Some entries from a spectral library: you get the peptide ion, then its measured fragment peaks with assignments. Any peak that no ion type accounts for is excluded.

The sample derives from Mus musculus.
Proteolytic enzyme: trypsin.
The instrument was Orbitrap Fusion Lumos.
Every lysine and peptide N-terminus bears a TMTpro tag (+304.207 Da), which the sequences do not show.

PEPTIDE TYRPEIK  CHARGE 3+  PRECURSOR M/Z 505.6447
1109.660 [7] y(6);
1064.604 [13] b(6);
1036.610 [10] a(6);
951.520 [45] b(5);
934.494 [23] b(5)-NH3;
929.579 [7] y(5)-NH3;
923.529 [11] a(5);
790.498 [81] y(4);
772.489 [9] y(4)-H2O;
725.426 [39] b(3);
708.400 [57] b(3)-NH3;
693.449 [10] y(3);
675.437 [7] y(3)-H2O;
569.323 [23] b(2);
564.403 [51] y(2);
473.804 [7] y(5)(2+);
451.319 [100] y(1);
406.262 [49] b(1);
403.230 [5] b(4)-NH3(2+);
378.266 [7] a(1);
305.214 [51] intact tag;
136.075 [23] Imm-Y;
112.087 [10] Imm-R-NH3
Est. probability: 0.99

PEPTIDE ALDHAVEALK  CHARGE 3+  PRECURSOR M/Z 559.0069
1111.607 [8] b(8);
1040.570 [16] b(7);
1012.576 [2] a(7);
934.590 [4] y(6);
911.527 [13] b(6);
893.517 [1] b(6)-H2O;
883.532 [5] a(6);
863.552 [15] y(5);
812.459 [57] b(5);
794.448 [4] b(5)-H2O;
784.464 [7] a(5);
764.484 [23] y(4);
746.474 [5] y(4)-H2O;
741.421 [100] b(4);
723.412 [7] b(4)-H2O;
713.427 [21] a(4);
635.441 [21] y(3);
604.363 [77] b(3);
564.404 [21] y(2);
489.336 [5] b(2);
451.320 [36] y(1);
437.215 [1] int. LDHA;
376.251 [4] b(1);
348.256 [1] a(1);
305.214 [5] intact tag;
300.155 [2] int. AVE;
229.118 [2] int. LD;
209.103 [2] int. HA;
171.113 [2] int. AV;
143.118 [2] int. AV-CO;
110.071 [46] Imm-H
Est. probability: 0.99